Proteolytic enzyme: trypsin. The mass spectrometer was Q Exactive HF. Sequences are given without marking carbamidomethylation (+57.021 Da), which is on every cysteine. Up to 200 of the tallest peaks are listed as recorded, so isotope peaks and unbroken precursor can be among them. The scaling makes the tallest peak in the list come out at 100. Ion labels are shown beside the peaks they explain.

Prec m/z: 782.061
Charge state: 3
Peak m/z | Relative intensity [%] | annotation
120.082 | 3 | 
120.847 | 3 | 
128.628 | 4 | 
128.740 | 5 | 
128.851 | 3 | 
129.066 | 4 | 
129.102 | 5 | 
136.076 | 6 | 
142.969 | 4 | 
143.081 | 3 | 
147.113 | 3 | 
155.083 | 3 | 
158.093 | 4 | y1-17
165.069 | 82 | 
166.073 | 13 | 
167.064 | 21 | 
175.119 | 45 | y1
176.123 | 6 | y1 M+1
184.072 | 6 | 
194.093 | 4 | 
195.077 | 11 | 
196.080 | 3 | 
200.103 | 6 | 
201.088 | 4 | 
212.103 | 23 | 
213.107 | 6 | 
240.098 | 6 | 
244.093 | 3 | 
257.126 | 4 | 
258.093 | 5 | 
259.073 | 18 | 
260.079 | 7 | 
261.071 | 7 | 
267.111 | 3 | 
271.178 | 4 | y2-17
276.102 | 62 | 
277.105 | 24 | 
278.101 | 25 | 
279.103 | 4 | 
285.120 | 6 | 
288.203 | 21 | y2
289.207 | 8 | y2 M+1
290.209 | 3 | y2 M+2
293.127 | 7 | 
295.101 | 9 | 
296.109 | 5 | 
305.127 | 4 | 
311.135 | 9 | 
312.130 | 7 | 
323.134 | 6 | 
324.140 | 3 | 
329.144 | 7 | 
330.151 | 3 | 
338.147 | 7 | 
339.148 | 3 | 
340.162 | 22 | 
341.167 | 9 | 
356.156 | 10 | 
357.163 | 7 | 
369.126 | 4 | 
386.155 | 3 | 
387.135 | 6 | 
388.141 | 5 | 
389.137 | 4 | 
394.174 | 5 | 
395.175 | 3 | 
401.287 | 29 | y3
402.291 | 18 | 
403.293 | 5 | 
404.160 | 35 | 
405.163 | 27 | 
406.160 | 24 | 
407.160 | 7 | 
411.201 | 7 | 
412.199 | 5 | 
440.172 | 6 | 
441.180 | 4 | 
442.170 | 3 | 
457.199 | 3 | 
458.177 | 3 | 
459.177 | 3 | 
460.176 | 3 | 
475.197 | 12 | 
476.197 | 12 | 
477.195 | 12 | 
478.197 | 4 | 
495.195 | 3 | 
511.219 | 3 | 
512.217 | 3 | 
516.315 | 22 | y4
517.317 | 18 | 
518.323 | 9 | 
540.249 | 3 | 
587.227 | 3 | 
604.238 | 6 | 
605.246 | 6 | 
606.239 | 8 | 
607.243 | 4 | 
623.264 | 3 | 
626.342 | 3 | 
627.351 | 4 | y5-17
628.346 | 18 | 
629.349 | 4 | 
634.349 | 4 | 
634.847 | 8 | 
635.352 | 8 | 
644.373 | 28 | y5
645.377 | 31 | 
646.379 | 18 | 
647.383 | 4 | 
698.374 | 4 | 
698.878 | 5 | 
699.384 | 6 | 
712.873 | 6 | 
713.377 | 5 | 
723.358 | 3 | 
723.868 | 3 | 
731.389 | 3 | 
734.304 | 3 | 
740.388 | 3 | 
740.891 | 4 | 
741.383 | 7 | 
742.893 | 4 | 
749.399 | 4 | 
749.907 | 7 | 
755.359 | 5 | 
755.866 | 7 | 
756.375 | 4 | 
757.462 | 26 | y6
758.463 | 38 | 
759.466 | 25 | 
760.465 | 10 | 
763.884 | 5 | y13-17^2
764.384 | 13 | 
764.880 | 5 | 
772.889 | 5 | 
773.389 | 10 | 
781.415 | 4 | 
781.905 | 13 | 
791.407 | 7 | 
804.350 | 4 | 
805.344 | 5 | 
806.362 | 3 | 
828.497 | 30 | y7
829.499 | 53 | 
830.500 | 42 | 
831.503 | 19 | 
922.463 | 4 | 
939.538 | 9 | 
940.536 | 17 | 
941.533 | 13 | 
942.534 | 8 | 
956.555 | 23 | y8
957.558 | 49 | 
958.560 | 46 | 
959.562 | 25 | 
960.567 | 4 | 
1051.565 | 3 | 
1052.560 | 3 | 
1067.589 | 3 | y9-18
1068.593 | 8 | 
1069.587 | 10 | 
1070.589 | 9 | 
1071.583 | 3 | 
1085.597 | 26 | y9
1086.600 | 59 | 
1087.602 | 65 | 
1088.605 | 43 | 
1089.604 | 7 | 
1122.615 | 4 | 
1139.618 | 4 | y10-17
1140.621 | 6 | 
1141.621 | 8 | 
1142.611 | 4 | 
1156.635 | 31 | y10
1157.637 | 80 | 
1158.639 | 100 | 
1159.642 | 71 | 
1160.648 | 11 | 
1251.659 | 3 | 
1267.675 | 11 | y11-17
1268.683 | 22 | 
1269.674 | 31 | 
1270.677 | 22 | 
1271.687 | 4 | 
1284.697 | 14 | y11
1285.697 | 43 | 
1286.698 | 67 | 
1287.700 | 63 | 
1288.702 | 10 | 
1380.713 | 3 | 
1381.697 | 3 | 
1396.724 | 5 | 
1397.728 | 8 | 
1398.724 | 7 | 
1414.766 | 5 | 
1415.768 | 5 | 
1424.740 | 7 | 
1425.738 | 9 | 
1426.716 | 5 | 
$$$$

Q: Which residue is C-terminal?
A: Arginine (R)

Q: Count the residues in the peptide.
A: 20 residues long.

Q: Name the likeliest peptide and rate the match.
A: DTELEGRMQQAEQALQDILR
How sure: secure
Close rivals: none

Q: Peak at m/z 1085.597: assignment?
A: m/z: 1085.597 | Ion: y9 | Description: the last 9 residues (EQALQDILR), charge 1+

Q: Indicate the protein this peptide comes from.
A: Laminin subunit gamma-2 (LAMC2, Q13753), residues 646 to 665.

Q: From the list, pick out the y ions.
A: y1, y2, y3, y4, y5, y6, y7, y8, y9, y10 and y11.

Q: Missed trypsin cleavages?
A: The chain stayed uncut after R7, which makes 1.